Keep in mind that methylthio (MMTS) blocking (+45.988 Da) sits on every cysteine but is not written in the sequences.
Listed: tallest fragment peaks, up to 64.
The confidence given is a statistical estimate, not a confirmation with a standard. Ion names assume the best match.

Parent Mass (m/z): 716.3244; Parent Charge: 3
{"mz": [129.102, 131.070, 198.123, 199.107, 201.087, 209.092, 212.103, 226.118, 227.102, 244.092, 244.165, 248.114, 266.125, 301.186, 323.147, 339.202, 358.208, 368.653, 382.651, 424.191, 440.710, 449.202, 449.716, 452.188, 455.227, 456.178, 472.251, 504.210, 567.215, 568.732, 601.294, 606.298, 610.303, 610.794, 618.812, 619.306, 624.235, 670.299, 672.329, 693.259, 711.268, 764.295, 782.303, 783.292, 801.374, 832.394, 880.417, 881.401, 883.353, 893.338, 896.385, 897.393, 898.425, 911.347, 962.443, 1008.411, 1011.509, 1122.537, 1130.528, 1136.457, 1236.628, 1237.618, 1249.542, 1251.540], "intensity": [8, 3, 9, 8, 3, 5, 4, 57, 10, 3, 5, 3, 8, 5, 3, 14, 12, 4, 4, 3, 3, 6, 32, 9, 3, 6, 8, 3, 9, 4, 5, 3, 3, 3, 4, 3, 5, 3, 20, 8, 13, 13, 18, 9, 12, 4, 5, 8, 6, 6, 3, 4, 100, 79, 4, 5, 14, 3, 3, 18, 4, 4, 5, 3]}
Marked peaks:
244.165,y_2 +PK
301.186,y_3 +G
358.208,y_4 +G
472.251,y_5 +N
601.294,y_6 +E
672.329,y_7 +A
801.374,y_8 +E
898.425,y_9 +P
449.716,y_9++
1011.509,y_10 +L
1236.628,y_12 +PQ
618.812,y_12++
266.125,b_3 +GAH
323.147,b_4 +G
452.188,b_5 +E
567.215,b_6 +N[+0.9840]
624.235,b_7 +G
711.268,b_8 +S
782.303,b_9 +A
911.347,b_10 +E
456.178,b_10++
1136.457,b_12 +PQ
568.732,b_12++
1249.542,b_13 +L
129.102,y_1-H2O
455.227,y_5-NH3
880.417,y_9-H2O
881.401,y_9-NH3
440.710,y_9-H2O++
1122.537,y_11-NH3
610.303,y_12-NH3++
248.114,b_3-H2O
693.259,b_8-H2O
764.295,b_9-H2O
382.651,b_9-H2O++
893.338,b_10-H2O
424.191,a_5
883.353,a_10
198.123,int. PQ-CO
199.107,int. EP-CO
201.087,int. AE
209.092,int. EP-H2O
212.103,int. GGP
226.118,int. PQ
227.102,int. EP
244.092,int. EN
339.202,int. PQL
Likeliest peptide: GAHGEN[+0.9840]GSAEPQLPEAENGGPK, 0.99
PTMs: deamidation on N6 | Mass error: -2.3 ppm | Intensity explained: 90% | Cleavages seen: 17 of 21 | Protein: Uncharacterized protein (AXG93_4831s1400, A0A176W8N4) | Location: 161-182 | Residues whose order the peaks leave open: G1-H3, P11-Q12, P21-K22

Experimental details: Organism(s): Marchantia polymorpha. Peptides were produced with trypsin as the protease. Acquired on Orbitrap Exploris 480 with HCD.